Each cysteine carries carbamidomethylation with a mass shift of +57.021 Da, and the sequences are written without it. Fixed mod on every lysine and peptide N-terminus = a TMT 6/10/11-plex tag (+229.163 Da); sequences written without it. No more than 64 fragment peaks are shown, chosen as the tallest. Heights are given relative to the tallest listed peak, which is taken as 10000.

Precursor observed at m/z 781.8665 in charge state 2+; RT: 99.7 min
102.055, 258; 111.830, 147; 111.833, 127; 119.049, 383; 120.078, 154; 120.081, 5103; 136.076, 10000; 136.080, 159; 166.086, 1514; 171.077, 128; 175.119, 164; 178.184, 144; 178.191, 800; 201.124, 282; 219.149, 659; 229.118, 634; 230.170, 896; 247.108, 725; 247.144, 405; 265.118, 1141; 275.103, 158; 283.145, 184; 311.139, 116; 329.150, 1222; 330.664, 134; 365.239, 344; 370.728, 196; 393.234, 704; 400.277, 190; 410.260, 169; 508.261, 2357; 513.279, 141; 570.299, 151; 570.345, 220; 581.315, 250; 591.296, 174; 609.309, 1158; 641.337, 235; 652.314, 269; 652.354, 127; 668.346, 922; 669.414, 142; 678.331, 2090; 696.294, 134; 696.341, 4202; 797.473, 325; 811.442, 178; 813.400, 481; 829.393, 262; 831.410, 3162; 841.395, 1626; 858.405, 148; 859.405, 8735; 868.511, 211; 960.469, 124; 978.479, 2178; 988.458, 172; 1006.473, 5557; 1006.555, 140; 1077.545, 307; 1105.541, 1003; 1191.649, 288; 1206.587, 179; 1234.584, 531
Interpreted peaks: {"166.09": "y1", "329.15": "y2", "393.23": "b1", "508.26": "b2", "609.31": "b3", "696.34": "b4", "859.41": "b5", "1006.47": "b6", "1105.54": "b7", "1234.58": "b8", "311.14": "y2-H2O", "591.30": "b3-H2O", "678.33": "b4-H2O", "841.40": "b5-H2O", "988.46": "b6-H2O", "365.24": "a1", "581.32": "a3", "668.35": "a4", "831.41": "a5", "978.48": "a6", "1077.55": "a7", "1206.59": "a8", "201.12": "int VE-CO", "219.15": "int FV-CO", "229.12": "int VE", "247.14": "int FV", "102.06": "immonium E", "120.08": "immonium F", "136.08": "immonium Y", "230.17": "cleaved tag"}
First choice: YDTSYFVEYF [confident]
Mods: only the fixed ones
Molecular formula: C74[13C]4H100N11[15N]O22
Mass error: +0.3 ppm
Bonds covered: 9 of 9
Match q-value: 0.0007
Neutral mass: 1561.718 Da
Specificity: one end was not made by the enzyme

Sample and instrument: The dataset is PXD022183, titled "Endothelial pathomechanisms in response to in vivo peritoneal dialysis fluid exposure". Species sampled: Homo sapiens. The study examines how exposure to conventional glucose-based peritoneal dialysis fluid changes the proteome of peritoneal vascular endothelium. Omental arterioles were micro-dissected from biopsies of children on peritoneal dialysis and of age-matched controls with normal renal function, then compared by TMT multiplexed proteomics; a parallel in vitro endothelial cell model tested dialysis fluid with and without alanyl-glutamine. Proteolysis was carried out with trypsin. MS2 spectra: HCD, acquired on Q Exactive.